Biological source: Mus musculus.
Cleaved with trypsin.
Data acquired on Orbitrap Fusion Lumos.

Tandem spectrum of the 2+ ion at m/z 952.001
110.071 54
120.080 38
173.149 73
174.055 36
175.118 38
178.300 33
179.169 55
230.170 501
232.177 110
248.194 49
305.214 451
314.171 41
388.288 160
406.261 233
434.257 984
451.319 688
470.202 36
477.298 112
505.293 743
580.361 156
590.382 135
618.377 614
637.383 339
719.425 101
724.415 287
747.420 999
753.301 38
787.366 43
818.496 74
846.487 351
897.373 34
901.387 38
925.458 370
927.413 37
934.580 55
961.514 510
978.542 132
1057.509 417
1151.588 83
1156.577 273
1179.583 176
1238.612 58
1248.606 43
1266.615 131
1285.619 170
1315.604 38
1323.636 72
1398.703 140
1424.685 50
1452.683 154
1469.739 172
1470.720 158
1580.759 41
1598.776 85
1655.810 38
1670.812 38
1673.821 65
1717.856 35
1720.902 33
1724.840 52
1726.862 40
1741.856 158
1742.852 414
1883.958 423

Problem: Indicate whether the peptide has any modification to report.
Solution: Yep: a TMTpro tag on the N-terminus, dioxidation on W7 and a TMTpro tag on K11.

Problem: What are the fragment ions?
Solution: y1 451.319 | y2 580.361 | y3 637.383 | y4 724.415 | y6 1057.509 | y7 1156.577 | y8 1285.619 | y9 1398.703 | y10 1469.739 | b1 434.257 | b2 505.293 | b3 618.377 | b4 747.420 | b5 846.487 | b6 961.514 | b7 1179.583 | b8 1266.615 | b9 1323.636 | b10 1452.683 | y5-NH3 925.458 | b8-H2O 1248.606 | a1 406.261 | a2 477.298 | a3 590.382 | a4 719.425 | a5 818.496 | a7 1151.588 | a8 1238.612 | a10 1424.685 | int. ALE 314.171 | whole tag 305.214

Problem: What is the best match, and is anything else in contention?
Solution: [TMTpro]-EALEVDW[Dioxidation]SGEK[TMTpro]
ID confidence: 90%
Not ruled out: none in contention